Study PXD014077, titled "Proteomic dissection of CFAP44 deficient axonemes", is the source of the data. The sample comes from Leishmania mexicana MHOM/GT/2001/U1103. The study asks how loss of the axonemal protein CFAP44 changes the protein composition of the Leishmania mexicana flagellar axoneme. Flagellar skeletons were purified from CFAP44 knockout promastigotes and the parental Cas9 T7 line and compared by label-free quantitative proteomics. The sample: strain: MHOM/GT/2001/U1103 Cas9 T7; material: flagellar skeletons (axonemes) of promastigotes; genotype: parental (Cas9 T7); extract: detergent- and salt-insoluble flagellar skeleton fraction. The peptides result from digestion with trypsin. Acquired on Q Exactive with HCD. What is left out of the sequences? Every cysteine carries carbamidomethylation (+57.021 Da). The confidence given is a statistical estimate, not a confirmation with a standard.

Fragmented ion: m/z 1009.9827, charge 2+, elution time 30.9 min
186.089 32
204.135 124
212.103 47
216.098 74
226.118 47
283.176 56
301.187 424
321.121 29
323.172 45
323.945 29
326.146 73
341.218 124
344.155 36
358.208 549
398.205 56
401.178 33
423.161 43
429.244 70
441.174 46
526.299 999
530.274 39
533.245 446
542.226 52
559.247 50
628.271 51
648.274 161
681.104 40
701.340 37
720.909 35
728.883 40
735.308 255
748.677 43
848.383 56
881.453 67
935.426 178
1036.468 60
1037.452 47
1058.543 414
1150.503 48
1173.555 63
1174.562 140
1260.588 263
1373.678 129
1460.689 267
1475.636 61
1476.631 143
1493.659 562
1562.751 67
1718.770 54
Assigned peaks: y2 +GK = 204.135, y3 +P = 301.187, y4 +G = 358.208, y5 +A = 429.244, y6 +P = 526.299, y11 = 1058.543, y12 +N(+0.98) = 1173.555, y13 +S = 1260.588, y14 +L = 1373.678, b3 +GTG = 216.098, b5 +GA = 344.155, b7 +NT = 559.247, b16 = 1493.659, b19 +PAG = 1718.770, y3-H2O = 283.176, b5-H2O = 326.146, b6-NH3 = 441.174, b7-NH3 = 542.226, b8-H2O = 628.271, b16-H2O = 1475.636, b16-NH3 = 1476.631, int(AN) = 186.089, int(GPG) = 212.103, int(PAG) = 226.118, int(PAGP) = 323.172
Potential peptides:
1) GTGGANTSLSN(+0.98)GRFGDPAGPGK, probability 99%
Mods: deamidation on N11
Error: +2.7 ppm
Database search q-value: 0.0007
Measured neutral mass: 2017.951 Da